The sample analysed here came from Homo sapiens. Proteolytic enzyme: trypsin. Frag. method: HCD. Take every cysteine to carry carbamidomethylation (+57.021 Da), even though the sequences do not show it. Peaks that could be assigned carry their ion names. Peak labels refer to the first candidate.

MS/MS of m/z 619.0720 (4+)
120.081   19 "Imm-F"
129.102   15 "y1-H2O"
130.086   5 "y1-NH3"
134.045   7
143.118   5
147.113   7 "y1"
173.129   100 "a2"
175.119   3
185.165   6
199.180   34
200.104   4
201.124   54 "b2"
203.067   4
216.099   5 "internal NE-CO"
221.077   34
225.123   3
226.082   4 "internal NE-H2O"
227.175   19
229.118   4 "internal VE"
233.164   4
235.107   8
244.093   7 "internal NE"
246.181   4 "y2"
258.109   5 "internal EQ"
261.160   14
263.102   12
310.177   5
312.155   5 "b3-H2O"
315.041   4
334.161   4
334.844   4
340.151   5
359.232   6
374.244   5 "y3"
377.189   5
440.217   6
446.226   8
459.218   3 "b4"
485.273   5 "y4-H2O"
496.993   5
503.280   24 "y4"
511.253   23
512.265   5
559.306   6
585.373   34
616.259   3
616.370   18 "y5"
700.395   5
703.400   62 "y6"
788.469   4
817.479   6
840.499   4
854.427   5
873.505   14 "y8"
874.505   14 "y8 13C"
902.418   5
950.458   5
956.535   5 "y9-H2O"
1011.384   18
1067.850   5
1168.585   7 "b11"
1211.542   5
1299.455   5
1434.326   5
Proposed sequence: TVEEVLGHFGVNESTGLSLEQVK via the M+1 peak (probable)
Modifications: none; Theoretical neutral mass: 2471.2544 Da; Cleavages seen: 10 of 22; Protein's organism: Homo sapiens; Precursor neutral mass: 2472.259 Da (M+1 peak)